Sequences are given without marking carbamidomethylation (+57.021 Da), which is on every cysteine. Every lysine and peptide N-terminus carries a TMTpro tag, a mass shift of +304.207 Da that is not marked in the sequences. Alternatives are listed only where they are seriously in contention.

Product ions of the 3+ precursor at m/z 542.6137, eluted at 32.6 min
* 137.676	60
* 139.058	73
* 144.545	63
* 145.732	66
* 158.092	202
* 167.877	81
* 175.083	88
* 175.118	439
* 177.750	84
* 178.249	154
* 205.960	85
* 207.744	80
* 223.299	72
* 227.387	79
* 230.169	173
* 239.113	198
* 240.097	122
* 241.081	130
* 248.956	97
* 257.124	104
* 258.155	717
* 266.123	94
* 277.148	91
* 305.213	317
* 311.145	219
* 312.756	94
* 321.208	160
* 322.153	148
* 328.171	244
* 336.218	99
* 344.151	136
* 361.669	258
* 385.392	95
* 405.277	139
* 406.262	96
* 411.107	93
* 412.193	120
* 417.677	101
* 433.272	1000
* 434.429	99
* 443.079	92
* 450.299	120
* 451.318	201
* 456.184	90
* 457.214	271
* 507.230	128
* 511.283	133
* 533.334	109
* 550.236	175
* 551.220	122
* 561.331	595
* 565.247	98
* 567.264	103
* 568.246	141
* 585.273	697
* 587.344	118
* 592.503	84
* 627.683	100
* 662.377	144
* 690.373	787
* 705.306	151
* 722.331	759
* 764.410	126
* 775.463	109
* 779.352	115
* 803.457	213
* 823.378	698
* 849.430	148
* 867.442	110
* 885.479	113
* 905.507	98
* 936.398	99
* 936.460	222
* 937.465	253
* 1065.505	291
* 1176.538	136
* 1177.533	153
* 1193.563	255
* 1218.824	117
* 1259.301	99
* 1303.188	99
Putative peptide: QQELTHQEH[Oxidation]R (90%)
Theoretical neutral mass: 1624.8242 Da; Precursor error: -3.0 ppm; Share of listed intensity explained: 60%; Source protein: Vinculin (VCL, P18206); Protein's organism: Homo sapiens; Observed mass: 1624.819 Da
Matched peaks:
- 158.092: y1-NH3
- 175.118: y1
- 239.113: int TH
- 266.123: int HQ
- 305.213: cleaved tag
- 311.145: y2-NH3
- 328.171: y2
- 361.669: y5²⁺
- 405.277: a1
- 412.193: y6²⁺
- 433.272: b1
- 457.214: y3
- 533.334: a2
- 561.331: b2
- 567.264: y4-H2O
- 568.246: y4-NH3
- 585.273: y4
- 662.377: a3
- 690.373: b3
- 705.306: y5-NH3
- 722.331: y5
- 775.463: a4
- 803.457: b4
- 823.378: y6
- 936.460: y7
- 937.465: y7 isotope
- 1065.505: y8
- 1176.538: y9-NH3
- 1177.533: y9-NH3 isotope
- 1193.563: y9

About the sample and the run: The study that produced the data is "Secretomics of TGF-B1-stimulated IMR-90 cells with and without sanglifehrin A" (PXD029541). The sample analysed here came from Homo sapiens. Digestion protease: trypsin.